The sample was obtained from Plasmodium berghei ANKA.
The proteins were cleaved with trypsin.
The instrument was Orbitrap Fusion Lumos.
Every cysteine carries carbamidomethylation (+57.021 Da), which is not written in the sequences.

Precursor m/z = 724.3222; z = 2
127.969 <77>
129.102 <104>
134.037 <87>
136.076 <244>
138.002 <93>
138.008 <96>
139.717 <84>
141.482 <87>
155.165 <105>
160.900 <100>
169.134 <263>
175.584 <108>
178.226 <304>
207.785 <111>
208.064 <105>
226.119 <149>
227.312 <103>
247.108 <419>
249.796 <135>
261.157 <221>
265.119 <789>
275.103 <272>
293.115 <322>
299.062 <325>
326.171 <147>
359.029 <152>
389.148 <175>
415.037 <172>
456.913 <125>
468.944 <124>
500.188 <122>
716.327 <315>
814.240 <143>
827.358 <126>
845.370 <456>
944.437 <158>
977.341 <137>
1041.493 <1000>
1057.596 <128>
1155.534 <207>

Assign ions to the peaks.
261.157 y(2)+, 716.327 y(5)+, 845.370 y(6)+, 944.437 y(7)+, 1041.493 y(8)+, 1155.534 y(9)+, 293.115 b(2)+, 129.102 y(1)-H2O+, 827.358 y(6)-H2O+, 275.103 b(2)-H2O+, 389.148 b(3)-H2O+, 265.119 a(2)+, 326.171 int(PVE), 136.076 immonium Y

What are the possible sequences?
1. EYNPVEYYENK - 99%

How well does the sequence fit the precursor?
From the calculated m/z, 724.3224, an error of -0.3 ppm follows.

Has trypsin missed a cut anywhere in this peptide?
No missed cleavages.